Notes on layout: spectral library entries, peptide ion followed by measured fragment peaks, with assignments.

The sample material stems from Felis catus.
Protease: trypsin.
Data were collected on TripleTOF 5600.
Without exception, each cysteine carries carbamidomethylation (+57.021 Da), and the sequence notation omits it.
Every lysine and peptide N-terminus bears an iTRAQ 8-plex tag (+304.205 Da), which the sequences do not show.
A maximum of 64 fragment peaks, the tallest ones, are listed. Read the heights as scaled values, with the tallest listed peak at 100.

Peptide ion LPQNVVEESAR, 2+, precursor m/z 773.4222
139.088 [5]
141.094 [4]
143.105 [6]
145.095 [4]
145.106 [4]
149.114 [4]
175.118 [6] "y1"
201.184 [4]
203.184 [3]
205.191 [4]
219.195 [4]
226.120 [3]
304.223 [7]
305.199 [5]
305.214 [9] "whole tag"
333.191 [7] "y3"
340.163 [3] "int. PQN"
376.247 [5]
390.292 [4]
390.310 [5]
404.278 [4]
411.232 [3]
417.213 [4]
418.293 [44] "b1"
434.240 [4]
439.234 [4] "int. PQNV"
451.317 [5]
462.226 [4] "y4"
547.329 [3]
690.354 [6] "y6"
733.353 [4]
733.378 [4]
749.419 [4]
810.502 [5]
1027.507 [4]
1106.545 [6]
1111.515 [4]
1111.554 [4] "y10-NH3"
1128.501 [3]
1128.547 [24]
1128.579 [100] "y10"
1128.603 [14]
1128.629 [9]
1129.531 [11]
1171.640 [4]
1177.568 [5]
1177.607 [7]
1241.556 [5]
1241.603 [5]
1241.629 [14]
1241.659 [30]
1241.712 [9]
1242.693 [7]
1335.687 [3]
1338.686 [4]
1397.716 [3]
1397.806 [3]
1399.786 [5]
1402.774 [5]
1481.771 [15]
1481.832 [4]
1482.795 [3]
1545.783 [28]
1546.740 [5]
ID confidence: strong